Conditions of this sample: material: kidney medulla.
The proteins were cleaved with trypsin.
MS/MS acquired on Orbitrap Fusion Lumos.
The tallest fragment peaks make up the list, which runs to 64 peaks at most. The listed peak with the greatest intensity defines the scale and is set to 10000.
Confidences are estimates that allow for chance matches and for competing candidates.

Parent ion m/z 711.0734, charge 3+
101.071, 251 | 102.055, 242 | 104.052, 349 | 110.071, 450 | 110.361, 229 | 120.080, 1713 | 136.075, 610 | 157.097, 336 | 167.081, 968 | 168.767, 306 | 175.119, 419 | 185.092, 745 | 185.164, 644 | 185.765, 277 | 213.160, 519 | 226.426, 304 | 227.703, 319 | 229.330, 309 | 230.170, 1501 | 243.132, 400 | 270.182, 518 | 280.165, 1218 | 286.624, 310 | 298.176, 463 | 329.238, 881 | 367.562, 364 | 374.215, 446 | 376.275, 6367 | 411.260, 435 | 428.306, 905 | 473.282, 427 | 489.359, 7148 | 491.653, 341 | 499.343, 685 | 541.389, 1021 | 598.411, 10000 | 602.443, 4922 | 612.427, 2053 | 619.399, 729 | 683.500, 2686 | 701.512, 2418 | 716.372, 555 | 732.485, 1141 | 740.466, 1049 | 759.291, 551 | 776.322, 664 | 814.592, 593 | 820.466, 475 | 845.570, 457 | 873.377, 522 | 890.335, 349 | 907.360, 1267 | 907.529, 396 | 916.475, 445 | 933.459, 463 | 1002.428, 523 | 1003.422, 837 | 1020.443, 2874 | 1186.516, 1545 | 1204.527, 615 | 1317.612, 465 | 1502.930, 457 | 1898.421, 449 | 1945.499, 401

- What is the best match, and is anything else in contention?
  FGAQNEEMLPSILVLLK(tmt) [confident, 99%]

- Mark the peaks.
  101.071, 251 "imm Q" | 102.055, 242 "imm E" | 104.052, 349 "imm M" | 110.071, 450 "?" | 110.361, 229 "?" | 120.080, 1713 "imm F" | 136.075, 610 "?" | 157.097, 336 "int(PS-CO)" | 167.081, 968 "int(PS-H2O)" | 168.767, 306 "?" | 175.119, 419 "?" | 185.092, 745 "int(PS)" | 185.164, 644 "int(LV-CO)" | 185.765, 277 "?" | 213.160, 519 "int(LV)" | 226.426, 304 "?" | 227.703, 319 "?" | 229.330, 309 "?" | 230.170, 1501 "whole tag" | 243.132, 400 "?" | 270.182, 518 "?" | 280.165, 1218 "int(LPS-H2O)" | 286.624, 310 "?" | 298.176, 463 "int(LPS)" | 329.238, 881 "?" | 367.562, 364 "?" | 374.215, 446 "?" | 376.275, 6367 "y1" | 411.260, 435 "int(LPSI)" | 428.306, 905 "?" | 473.282, 427 "?" | 489.359, 7148 "y2" | 491.653, 341 "?" | 499.343, 685 "y7-NH3 2+" | 541.389, 1021 "?" | 598.411, 10000 "?" | 602.443, 4922 "y3" | 612.427, 2053 "?" | 619.399, 729 "?" | 683.500, 2686 "y4-H2O" | 701.512, 2418 "y4" | 716.372, 555 "?" | 732.485, 1141 "?" | 740.466, 1049 "?" | 759.291, 551 "b7-NH3" | 776.322, 664 "b7" | 814.592, 593 "y5" | 820.466, 475 "?" | 845.570, 457 "?" | 873.377, 522 "?" | 890.335, 349 "b8-NH3" | 907.360, 1267 "b8" | 907.529, 396 "?" | 916.475, 445 "?" | 933.459, 463 "?" | 1002.428, 523 "b9-H2O" | 1003.422, 837 "b9-NH3" | 1020.443, 2874 "b9" | 1186.516, 1545 "b11-H2O" | 1204.527, 615 "b11" | 1317.612, 465 "b12" | 1502.930, 457 "?" | 1898.421, 449 "?" | 1945.499, 401 "?"